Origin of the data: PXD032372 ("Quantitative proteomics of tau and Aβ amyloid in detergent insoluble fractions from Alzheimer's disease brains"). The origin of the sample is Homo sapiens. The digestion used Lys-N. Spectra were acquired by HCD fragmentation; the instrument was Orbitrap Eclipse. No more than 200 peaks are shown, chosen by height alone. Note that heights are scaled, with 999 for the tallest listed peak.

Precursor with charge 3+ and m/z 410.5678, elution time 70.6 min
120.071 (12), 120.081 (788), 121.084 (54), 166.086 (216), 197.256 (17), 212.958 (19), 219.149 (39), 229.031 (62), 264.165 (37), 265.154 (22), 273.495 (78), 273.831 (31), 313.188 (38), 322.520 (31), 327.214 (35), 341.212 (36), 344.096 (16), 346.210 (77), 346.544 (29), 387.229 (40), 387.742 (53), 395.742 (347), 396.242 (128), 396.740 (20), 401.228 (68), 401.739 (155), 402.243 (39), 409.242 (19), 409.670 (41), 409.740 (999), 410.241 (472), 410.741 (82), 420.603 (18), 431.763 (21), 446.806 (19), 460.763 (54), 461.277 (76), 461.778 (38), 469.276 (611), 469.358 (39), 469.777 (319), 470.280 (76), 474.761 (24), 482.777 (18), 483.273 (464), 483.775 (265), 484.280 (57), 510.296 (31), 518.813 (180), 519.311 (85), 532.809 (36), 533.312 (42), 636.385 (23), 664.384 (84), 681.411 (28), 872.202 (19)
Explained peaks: imm. F at 120.081 | b8(2+) at 483.273 | b8(2+) 13C at 483.775 | y1 at 166.086 | b6-NH3 at 664.384 | b7-NH3(2+) at 401.228 | b8(2+) 13C2 at 484.280 | imm. F 13C at 121.084 | b9(2+) 13C at 533.312 | b9(2+) at 532.809 | b6(2+) at 341.212 | b6 at 681.411 | b8-NH3(2+) at 474.761 | y2 at 265.154
Match: [Acetyl]-AARRALHFVF
Probability: 0.90
Formula: C58H88N18O12
Theoretical neutral mass: 1228.6829 Da
Bonds covered: 3 of 9
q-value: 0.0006
Protein: Glyoxalase domain-containing protein 4 (GLOD4, Q9HC38)
Location: 2-11
Taxon: Homo sapiens
Precursor neutral mass: 1228.682 Da